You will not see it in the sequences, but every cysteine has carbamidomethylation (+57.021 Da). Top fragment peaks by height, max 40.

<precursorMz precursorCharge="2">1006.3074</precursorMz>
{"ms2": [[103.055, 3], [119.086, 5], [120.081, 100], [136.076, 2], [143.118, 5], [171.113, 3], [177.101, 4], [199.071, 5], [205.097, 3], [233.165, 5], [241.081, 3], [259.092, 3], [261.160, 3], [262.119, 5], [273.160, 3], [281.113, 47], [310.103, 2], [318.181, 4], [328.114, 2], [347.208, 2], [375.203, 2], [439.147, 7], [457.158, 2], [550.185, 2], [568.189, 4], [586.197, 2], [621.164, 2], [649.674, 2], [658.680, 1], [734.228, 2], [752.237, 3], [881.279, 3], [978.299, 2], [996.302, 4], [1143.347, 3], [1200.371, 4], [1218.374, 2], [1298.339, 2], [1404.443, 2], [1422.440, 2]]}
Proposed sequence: EES(+79.97)EES(+79.97)DEDM(+15.99)GFGLFD - fairly confident
Chemical formula: C76H108N16O42P2S
Monoisotopic mass: 2010.6003 Da
Intensity explained: 73%
Bond coverage: 2 of 15
Measured neutral mass: 2010.600 Da
Residues the ladder does not order: S3-L14, F15-D16
Annotation: 120.081 imm(F) | 143.118 internal GL-CO | 171.113 internal GL | 177.101 internal GF-CO | 205.097 internal GF | 233.165 internal LF-CO | 241.081 b2-H2O | 259.092 b2 | 261.160 internal LF | 262.119 internal GFG | 281.113 y2 | 318.181 internal FGL | 328.114 b3-H3PO4 | 375.203 internal GFGL | 457.158 b4-H3PO4 | 586.197 b5-H3PO4

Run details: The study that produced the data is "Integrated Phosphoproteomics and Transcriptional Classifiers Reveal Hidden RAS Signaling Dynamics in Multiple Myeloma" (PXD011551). The sample under study is from Homo sapiens. Recorded for this sample: health: multiple myeloma; strain: MM.1S; extract: phosphopeptide enrichment (Fe3+-IMAC). The protease used was trypsin. Peptides were fragmented with HCD and the spectra were recorded on Q Exactive Plus.